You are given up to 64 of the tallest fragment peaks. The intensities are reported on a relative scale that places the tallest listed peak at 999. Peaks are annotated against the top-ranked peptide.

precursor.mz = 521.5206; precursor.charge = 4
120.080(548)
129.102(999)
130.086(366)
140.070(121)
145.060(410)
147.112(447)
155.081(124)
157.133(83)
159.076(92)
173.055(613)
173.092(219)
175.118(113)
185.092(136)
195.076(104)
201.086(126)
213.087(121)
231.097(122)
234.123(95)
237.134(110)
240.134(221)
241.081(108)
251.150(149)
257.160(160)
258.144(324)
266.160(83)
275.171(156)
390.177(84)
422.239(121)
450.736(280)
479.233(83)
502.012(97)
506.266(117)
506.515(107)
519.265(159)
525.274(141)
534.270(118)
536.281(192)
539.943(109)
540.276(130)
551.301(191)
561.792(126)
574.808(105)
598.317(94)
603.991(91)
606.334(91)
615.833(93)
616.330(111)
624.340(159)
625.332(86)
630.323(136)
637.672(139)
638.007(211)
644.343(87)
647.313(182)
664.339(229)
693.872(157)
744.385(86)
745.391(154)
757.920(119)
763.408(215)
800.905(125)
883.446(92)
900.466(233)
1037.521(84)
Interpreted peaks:
147.112  y1
275.171  y2
422.239  y3
536.281  y4
664.339  y5
763.408  y6
900.466  y7
450.736  y7(2+)
1037.521  y8
519.265  y8(2+)
644.343  y10(2+)
693.872  y11(2+)
757.920  y12(2+)
551.301  y13(3+)
603.991  y15(3+)
637.672  y16(3+)
173.055  b1
129.102  y1-H2O
130.086  y1-NH3
257.160  y2-H2O
258.144  y2-NH3
647.313  y5-NH3
883.446  y7-NH3
145.060  a1
159.076  internal TG
237.134  internal VH
251.150  internal HL
266.160  internal HK
390.177  internal QNF
479.233  internal HVQN
120.080  imm(F)
638.007  y16(3+) isotope
Rank 1: [Carbamyl]-ETGTHKVHLHHVQNFQK
Assignment confidence: 99%
Could also be: none close
Molecular formula: C91H139N31O26
Theoretical neutral mass: 2082.0508 Da
Cleavages seen: 14 of 16
Source protein: Cholesterol side-chain cleavage enzyme, mitochondrial (CYP11A1, P05108)
Location: 68-84
Neutral mass: 2082.053 Da

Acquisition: Source species: Homo sapiens. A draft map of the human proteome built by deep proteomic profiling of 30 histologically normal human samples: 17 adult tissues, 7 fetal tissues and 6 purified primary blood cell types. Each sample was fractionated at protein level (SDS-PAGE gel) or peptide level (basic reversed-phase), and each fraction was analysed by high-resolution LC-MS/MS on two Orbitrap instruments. Digestion was done with trypsin. Fragmentation: HCD.